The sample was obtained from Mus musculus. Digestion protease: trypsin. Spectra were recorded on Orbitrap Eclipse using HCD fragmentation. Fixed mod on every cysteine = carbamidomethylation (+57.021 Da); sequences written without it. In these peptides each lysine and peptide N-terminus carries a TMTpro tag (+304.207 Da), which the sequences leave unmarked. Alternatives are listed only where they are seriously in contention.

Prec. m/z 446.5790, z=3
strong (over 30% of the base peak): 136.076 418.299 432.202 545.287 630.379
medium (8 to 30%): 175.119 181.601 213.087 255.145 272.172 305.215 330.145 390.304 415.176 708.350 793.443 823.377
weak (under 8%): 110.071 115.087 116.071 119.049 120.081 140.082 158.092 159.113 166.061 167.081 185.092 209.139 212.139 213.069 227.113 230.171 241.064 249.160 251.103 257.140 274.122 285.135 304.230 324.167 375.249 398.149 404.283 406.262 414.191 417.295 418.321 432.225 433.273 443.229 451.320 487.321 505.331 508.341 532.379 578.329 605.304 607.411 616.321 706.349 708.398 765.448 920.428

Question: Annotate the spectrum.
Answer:
175.119	y1
272.172	y2
432.202	y3
545.287	y4
708.350	y5
823.377	y6
920.428	y7
418.299	b1
630.379	b3
793.443	b4
158.092	y1-NH3
255.145	y2-NH3
414.191	y3-H2O
415.176	y3-NH3
390.304	a1
765.448	a4
185.092	internal PD-CO
213.087	internal PD
274.122	internal IC
136.076	Imm-Y
305.215	whole tag

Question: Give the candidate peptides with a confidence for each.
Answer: LPDYICPR [almost certain, 99%]

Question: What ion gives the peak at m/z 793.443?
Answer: It is b4 at m/z 793.443: the first 4 residues (LPDY), charge 1+.

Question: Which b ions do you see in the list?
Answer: b1, b3 and b4.